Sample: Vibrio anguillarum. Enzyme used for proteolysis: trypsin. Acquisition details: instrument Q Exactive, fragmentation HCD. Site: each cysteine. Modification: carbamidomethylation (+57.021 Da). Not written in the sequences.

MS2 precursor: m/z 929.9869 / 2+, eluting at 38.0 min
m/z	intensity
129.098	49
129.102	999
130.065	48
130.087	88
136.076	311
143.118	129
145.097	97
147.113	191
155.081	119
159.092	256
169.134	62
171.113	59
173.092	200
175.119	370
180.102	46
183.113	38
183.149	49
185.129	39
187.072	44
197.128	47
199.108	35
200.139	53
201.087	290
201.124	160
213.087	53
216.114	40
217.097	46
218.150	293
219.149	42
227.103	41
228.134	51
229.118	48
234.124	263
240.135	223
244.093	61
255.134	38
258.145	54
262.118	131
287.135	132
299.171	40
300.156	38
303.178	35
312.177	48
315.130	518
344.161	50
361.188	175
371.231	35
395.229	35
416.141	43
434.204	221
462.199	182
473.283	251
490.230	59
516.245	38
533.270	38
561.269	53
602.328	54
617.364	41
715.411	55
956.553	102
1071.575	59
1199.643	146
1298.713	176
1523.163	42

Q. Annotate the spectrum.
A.
- b3, 315.130
- y1, 175.119
- b2, 201.087
- y4, 473.283
- a4, 434.204
- a2, 173.092
- b4, 462.199
- y11, 1298.713
- internal NFV, 361.188
- y10, 1199.643
- a3, 287.135
- y8, 956.553
- y9, 1071.575
- internal ENFV, 490.230
- y6, 715.411
- y5, 602.328
- b5, 561.269
- internal GLQ, 299.171
- a5, 533.270
- internal IEG, 300.156
- y2, 303.178

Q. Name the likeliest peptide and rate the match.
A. AENFVVQDIQIEGLQR
Confidence: 99%

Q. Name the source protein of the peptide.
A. Outer membrane protein assembly factor BamA (bamA, A0ABR9Z2X7), residues 21 to 36.

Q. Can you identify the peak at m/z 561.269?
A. Assignment for m/z 561.269: b5, i.e. the first 5 residues (AENFV), charge 1+.

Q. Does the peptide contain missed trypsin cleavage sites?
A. The peptide contains none.

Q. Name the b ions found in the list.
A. b2, b3, b4 and b5.